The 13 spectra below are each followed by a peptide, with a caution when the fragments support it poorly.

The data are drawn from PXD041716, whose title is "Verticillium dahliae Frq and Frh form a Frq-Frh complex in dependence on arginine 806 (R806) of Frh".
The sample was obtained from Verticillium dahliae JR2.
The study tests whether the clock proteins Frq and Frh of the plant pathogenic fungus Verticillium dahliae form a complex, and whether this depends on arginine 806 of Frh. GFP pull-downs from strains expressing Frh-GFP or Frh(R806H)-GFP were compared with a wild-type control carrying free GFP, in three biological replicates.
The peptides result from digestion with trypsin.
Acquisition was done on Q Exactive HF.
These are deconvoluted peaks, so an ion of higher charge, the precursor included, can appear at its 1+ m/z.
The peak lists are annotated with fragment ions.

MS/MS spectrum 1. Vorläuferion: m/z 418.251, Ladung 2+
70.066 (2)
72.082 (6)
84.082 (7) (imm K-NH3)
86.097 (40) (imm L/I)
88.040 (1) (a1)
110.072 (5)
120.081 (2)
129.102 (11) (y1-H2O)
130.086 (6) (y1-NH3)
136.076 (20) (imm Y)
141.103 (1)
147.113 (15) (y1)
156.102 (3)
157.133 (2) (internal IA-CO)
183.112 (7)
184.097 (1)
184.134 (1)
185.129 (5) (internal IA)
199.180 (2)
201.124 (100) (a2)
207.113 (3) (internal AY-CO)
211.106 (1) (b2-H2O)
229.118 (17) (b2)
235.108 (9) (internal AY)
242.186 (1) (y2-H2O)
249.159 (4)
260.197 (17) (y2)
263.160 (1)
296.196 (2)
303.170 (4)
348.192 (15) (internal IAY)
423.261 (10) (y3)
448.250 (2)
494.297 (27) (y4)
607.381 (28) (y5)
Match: DLIAYLK
Posterior probability: 99%
Next best: none
Share of listed intensity explained: 89%; Observed mass: 834.487 Da; Cleavage: one end was not made by the enzyme; Residues whose order the peaks leave open: D1-L2

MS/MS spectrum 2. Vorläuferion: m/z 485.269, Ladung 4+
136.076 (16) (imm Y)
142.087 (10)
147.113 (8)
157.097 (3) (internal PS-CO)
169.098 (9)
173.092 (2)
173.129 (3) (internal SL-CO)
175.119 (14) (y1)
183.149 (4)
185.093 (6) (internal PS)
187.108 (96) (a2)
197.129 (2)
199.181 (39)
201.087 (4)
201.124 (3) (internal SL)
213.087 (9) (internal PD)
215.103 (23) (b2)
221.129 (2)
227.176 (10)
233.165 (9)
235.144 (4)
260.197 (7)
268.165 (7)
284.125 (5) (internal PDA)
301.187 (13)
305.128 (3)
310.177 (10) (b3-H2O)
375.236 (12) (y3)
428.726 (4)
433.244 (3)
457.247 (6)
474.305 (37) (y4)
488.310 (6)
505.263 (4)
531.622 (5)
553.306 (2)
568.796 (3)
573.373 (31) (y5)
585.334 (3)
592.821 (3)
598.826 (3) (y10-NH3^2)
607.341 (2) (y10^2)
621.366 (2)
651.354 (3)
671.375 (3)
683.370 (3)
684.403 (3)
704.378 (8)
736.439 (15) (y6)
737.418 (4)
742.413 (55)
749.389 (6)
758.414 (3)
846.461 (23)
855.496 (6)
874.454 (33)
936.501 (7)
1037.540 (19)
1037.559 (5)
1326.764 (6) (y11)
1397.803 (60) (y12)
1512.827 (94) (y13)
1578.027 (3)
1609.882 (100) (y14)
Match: DVLPDAIRPSHYVVSLR isolated at M+1
Posterior probability: 99%
Next best: none
Share of listed intensity explained: 61%; Observed mass: 1937.047 Da (M+1 peak); Residues whose order the peaks leave open: D1-V2, R8-H11, S15-L16

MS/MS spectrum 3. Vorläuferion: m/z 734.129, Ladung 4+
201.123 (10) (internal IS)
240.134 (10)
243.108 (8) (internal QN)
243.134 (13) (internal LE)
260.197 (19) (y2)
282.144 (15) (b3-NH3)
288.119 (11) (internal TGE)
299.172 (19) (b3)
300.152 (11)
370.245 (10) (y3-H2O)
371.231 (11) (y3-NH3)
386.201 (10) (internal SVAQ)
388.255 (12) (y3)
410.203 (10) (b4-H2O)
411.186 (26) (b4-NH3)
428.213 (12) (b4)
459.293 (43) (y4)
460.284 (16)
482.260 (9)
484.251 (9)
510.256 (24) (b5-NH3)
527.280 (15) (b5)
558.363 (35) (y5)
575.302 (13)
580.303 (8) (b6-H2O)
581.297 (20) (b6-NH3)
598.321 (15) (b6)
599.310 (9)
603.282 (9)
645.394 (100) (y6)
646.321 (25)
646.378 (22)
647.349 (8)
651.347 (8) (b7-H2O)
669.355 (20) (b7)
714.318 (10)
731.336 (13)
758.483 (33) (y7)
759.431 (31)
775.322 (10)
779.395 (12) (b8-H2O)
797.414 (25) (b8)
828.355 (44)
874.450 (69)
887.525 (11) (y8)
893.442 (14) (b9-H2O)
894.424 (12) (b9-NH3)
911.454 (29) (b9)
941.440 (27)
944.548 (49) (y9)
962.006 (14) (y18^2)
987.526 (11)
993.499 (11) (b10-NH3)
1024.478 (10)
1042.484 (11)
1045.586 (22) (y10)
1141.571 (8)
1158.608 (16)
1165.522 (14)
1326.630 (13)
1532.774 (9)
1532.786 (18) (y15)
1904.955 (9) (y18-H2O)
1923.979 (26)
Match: QGLEVAAQNVFDKPN(deam)GAFTGEISVAQLK isolated at M+1
Posterior probability: 90%
Next best: none
Share of listed intensity explained: 61%; Observed mass: 2932.487 Da (M+1 peak); Residues whose order the peaks leave open: Q1-L3, F11-K13, P14-F18, L27-K28

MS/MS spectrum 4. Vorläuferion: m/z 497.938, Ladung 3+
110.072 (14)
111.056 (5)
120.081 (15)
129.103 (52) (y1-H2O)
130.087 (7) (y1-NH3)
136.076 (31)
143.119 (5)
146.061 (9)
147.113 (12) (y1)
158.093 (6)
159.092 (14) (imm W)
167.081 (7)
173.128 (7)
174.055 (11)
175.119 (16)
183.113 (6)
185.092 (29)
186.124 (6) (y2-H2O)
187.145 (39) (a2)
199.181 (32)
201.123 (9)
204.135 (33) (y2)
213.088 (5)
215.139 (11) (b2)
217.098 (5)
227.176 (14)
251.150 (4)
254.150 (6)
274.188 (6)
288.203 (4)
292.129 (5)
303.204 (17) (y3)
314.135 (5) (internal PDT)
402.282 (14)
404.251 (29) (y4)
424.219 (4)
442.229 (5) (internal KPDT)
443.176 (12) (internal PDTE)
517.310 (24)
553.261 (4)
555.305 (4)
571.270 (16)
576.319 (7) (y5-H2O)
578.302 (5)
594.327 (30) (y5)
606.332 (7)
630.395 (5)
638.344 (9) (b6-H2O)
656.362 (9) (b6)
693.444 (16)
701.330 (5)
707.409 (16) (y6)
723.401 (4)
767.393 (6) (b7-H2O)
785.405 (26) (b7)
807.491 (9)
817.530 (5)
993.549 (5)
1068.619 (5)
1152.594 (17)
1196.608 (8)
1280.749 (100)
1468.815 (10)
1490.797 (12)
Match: TLKPDTEIW(kyn)TVGK
Posterior probability: 90%
Next best: none
Share of listed intensity explained: 40%; Observed mass: 1490.792 Da; Residues whose order the peaks leave open: T1-L2, K3-T6

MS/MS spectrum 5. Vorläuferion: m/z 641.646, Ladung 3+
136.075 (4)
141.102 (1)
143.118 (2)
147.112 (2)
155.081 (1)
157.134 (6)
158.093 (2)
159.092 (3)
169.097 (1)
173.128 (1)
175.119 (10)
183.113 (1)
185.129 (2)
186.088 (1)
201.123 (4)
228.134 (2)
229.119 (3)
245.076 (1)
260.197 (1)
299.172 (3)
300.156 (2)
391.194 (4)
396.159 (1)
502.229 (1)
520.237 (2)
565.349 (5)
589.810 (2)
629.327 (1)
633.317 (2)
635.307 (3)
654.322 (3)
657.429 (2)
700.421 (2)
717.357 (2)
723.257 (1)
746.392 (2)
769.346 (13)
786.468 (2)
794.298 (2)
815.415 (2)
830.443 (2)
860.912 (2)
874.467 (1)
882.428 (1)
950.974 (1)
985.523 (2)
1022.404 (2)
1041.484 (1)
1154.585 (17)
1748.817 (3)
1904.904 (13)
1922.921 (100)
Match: unknown
Observed mass: 1921.916 Da

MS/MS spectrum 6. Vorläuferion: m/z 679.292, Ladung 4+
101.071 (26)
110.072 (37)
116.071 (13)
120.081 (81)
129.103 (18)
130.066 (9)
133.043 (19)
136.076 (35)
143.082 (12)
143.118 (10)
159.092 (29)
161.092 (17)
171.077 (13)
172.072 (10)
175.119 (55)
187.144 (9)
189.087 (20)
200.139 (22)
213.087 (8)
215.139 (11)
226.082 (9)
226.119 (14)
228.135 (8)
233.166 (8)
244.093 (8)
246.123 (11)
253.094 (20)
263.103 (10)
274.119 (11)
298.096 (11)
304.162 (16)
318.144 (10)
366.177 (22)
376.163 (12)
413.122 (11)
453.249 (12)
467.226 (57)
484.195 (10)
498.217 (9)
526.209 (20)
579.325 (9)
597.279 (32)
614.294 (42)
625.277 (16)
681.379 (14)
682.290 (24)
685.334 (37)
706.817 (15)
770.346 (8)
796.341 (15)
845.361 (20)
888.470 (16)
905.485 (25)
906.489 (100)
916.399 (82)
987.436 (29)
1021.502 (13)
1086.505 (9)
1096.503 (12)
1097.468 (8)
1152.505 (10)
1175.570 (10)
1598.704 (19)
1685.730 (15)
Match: no peptide assigned
Observed mass: 2713.139 Da

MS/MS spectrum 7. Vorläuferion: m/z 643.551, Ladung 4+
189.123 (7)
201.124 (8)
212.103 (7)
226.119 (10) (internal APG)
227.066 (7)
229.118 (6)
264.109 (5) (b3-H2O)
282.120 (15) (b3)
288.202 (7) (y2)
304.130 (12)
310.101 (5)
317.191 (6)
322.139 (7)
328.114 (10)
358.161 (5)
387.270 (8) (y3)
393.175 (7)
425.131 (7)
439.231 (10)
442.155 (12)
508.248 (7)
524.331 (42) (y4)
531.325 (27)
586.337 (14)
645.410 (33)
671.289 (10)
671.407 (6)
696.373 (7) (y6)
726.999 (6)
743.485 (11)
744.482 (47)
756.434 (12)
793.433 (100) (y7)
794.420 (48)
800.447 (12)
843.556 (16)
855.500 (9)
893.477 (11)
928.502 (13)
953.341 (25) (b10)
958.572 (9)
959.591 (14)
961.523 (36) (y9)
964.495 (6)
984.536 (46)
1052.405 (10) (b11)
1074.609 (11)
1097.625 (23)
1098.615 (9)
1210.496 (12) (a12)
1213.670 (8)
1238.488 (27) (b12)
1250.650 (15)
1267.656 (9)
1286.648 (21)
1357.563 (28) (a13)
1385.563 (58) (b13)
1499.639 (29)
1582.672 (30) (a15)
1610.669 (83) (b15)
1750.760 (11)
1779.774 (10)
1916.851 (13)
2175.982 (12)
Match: SGHLAGYGGDVWFPQPAPGDHVLR, carrying a calcium ion in place of two protons (+37.947 Da) at an undetermined site
Posterior probability: 40%
Next best: none
Observed mass: 2570.175 Da

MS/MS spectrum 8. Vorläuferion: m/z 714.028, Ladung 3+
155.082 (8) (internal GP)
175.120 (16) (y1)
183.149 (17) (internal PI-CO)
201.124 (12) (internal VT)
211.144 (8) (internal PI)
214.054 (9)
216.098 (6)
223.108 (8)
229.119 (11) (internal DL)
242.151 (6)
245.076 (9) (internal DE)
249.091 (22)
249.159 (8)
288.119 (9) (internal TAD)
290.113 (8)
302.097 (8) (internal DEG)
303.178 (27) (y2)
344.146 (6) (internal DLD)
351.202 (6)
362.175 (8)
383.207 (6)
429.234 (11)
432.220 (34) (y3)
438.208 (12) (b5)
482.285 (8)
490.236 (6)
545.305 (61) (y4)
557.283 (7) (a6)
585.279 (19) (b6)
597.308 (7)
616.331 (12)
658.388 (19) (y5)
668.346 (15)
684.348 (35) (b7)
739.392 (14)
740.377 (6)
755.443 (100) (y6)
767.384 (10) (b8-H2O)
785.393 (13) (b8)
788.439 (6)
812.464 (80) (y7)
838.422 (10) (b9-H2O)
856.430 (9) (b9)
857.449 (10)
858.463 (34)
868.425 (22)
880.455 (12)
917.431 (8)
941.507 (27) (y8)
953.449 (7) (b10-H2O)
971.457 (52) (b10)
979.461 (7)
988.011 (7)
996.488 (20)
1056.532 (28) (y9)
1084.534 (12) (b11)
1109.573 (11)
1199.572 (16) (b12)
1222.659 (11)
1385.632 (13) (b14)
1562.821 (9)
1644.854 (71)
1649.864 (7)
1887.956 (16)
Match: GATAHFVTADLDEGPIIEQR
Posterior probability: 99%
Next best: none
Share of listed intensity explained: 63%; Observed mass: 2139.062 Da; Cleavage: one end was not made by the enzyme; Residues whose order the peaks leave open: G1-H5

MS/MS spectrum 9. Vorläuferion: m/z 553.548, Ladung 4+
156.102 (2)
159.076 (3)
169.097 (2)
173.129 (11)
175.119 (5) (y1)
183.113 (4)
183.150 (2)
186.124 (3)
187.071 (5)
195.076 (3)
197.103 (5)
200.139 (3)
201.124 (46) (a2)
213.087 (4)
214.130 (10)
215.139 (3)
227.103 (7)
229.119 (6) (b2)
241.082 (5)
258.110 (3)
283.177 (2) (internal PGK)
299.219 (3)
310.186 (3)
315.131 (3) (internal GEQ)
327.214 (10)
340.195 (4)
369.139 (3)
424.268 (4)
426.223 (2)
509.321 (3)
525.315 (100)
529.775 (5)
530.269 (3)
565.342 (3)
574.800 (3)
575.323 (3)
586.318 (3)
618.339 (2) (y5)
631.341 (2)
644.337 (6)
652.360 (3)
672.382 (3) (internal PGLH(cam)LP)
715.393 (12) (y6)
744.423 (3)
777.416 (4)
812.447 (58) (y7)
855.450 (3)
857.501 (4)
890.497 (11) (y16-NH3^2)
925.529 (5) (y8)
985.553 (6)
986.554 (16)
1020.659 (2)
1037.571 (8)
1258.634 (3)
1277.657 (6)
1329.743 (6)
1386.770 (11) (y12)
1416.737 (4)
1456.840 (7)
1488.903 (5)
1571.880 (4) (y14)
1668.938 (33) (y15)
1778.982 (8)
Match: DLGEQPGKPGLH(cam)LPPC(cam)VLAR
Posterior probability: 30%
Next best: DLGEQPGK(cam)PGLHLPPC(cam)VLAR - 10%
Observed mass: 2210.163 Da

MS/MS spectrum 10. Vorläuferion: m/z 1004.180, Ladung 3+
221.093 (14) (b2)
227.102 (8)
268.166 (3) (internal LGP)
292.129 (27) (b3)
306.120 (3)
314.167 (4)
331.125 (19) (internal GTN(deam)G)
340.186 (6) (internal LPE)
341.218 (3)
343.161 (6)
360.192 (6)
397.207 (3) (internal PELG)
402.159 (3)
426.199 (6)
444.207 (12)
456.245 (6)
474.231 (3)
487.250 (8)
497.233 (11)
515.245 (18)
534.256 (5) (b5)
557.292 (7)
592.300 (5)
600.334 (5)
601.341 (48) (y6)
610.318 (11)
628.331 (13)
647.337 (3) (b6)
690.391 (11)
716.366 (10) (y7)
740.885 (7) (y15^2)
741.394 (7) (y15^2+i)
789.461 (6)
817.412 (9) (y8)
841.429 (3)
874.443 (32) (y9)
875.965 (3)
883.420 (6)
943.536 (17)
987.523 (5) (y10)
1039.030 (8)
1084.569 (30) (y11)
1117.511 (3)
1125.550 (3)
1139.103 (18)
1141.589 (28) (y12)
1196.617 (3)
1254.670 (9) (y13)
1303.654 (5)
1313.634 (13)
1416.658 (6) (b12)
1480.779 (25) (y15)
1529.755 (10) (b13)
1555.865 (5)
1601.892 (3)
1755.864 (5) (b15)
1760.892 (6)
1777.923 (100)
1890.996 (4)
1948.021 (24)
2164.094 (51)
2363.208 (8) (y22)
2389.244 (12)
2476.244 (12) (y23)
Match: GYALELYQGHFHLPELGPIGTN(deam)GLANAR isolated at M+1
Posterior probability: 75%
Next best: none
Observed mass: 3009.518 Da (M+1 peak)

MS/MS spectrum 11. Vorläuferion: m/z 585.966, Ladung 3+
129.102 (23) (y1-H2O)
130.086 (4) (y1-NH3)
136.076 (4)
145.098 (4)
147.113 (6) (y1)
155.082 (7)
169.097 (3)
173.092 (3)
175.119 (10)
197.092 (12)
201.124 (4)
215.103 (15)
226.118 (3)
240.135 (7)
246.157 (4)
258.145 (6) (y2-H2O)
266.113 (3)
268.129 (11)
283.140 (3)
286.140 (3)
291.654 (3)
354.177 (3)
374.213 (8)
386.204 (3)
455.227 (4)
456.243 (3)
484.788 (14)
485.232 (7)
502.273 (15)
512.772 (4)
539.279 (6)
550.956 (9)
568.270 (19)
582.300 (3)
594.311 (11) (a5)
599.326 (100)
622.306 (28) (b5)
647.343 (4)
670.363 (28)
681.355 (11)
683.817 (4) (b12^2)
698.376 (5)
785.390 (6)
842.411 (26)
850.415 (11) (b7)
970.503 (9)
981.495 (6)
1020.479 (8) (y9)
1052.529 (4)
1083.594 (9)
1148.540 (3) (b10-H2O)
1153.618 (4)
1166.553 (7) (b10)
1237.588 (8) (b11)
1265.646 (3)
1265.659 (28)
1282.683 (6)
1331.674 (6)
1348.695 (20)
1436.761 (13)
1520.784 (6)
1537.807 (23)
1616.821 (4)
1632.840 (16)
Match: RAQEHIDTTNAEIEK isolated at M+1
Posterior probability: 90%
Next best: none
Share of listed intensity explained: 18%; Observed mass: 1754.876 Da (M+1 peak); Residues whose order the peaks leave open: R1-H5, T8-N10, I13-E14

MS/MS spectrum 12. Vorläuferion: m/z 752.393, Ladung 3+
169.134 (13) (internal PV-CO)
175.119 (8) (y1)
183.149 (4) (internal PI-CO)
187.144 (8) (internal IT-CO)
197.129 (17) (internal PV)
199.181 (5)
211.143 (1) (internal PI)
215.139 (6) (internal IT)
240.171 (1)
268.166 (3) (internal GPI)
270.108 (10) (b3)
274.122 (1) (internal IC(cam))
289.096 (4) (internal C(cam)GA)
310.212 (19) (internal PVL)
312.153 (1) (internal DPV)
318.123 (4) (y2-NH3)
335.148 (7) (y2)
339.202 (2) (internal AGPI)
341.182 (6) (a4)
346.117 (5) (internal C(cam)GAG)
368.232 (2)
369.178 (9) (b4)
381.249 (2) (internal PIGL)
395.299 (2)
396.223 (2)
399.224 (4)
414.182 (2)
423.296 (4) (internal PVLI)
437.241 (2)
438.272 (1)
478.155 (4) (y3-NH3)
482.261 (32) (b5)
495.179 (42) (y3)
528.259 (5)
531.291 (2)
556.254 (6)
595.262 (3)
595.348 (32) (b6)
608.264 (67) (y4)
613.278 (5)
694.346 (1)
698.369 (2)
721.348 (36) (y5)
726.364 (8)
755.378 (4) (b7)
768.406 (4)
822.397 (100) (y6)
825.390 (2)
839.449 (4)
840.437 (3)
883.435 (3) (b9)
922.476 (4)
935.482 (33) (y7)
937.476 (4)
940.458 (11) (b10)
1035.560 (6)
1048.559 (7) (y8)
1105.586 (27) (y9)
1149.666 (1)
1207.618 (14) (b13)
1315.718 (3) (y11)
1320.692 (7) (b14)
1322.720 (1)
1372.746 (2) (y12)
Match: GDPVLIC(cam)GAGPIGLITLLC(cam)C(cam)R
Posterior probability: 99%
Next best: none
Share of listed intensity explained: 87%; Observed mass: 2254.157 Da; Cleavage: one end was not made by the enzyme; Residues whose order the peaks leave open: G1-P3, G8-A9, P11-I12

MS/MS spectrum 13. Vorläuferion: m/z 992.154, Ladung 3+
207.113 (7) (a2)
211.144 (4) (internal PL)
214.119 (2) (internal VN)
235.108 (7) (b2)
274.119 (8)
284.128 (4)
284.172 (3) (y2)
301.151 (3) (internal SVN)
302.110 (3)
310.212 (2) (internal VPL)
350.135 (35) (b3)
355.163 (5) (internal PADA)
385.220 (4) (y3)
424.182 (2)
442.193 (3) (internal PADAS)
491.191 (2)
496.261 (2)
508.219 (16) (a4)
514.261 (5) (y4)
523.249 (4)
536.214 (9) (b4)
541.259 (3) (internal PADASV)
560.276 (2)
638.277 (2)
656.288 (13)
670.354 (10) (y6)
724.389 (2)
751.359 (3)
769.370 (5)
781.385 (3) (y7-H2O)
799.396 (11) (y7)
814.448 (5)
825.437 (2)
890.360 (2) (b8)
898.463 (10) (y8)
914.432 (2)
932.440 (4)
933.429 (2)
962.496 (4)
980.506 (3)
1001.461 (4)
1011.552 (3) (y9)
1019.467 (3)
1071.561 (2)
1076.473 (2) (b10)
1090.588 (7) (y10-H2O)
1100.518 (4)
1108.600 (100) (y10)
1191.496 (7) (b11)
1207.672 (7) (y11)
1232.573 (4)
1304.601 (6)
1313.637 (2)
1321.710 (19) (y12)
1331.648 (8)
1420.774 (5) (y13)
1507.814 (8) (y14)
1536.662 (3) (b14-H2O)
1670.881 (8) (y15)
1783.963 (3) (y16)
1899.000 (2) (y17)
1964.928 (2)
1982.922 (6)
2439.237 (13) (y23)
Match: YADWPADASVDLYSVNVPLVEGVETHK
Posterior probability: 99%
Next best: none
Share of listed intensity explained: 74%; Observed mass: 2973.440 Da; Cleavage: one end was not made by the enzyme; Residues whose order the peaks leave open: Y1-A2, P5-A8, S9-V10, G22-V23, H26-K27